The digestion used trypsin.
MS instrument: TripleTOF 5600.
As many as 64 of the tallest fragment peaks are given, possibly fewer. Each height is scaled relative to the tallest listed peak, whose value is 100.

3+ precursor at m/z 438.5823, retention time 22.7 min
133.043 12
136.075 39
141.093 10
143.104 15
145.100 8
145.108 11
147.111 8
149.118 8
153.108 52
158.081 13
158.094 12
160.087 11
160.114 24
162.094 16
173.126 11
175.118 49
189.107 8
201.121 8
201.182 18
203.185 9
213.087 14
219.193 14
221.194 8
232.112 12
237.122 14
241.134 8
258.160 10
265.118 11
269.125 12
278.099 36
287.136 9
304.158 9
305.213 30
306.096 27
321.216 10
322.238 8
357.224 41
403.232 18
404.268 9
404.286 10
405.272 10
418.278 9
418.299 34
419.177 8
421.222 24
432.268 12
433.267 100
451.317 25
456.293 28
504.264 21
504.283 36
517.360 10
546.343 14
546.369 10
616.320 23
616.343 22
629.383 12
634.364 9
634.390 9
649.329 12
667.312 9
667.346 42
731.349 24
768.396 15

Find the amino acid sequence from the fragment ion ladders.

Precursor: m/z 438.5823; charge: 3+; neutral mass: 1312.725 Da.

With water plus a proton (19.018) as the starting point, the y ladder from the C-terminus reads:
y1 175.118: +156.100 = R
y2 304.158: +129.040 = E
y3 403.232: +99.074 = V
y4 504.283: +101.051 = T
y5 667.346: +163.063 = Y
y6 768.396: +101.050 = T
From the last y ion up to MH+: 545.34 = tentatively L/I + Q, after taking off the terminal +304.21, order unknown

From these steps alone: <545.34>TYTVER.

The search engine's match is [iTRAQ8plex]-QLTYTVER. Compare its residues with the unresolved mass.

Gap 545.34 -> [iTRAQ8plex]-QL (545.348)
Peptide mass: 1312.729 Da (calculated).

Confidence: 99%
Ions assigned:
* 136.08 = imm Y
* 158.09 = y(1)-NH3
* 175.12 = y(1)
* 287.14 = y(2)-NH3
* 304.16 = y(2)
* 305.21 = whole tag
* 403.23 = y(3)
* 405.27 = a(1)
* 433.27 = b(1)
* 504.28 = y(4)
* 629.38 = b(3)-H2O
* 649.33 = y(5)-H2O
* 667.35 = y(5)
* 768.40 = y(6)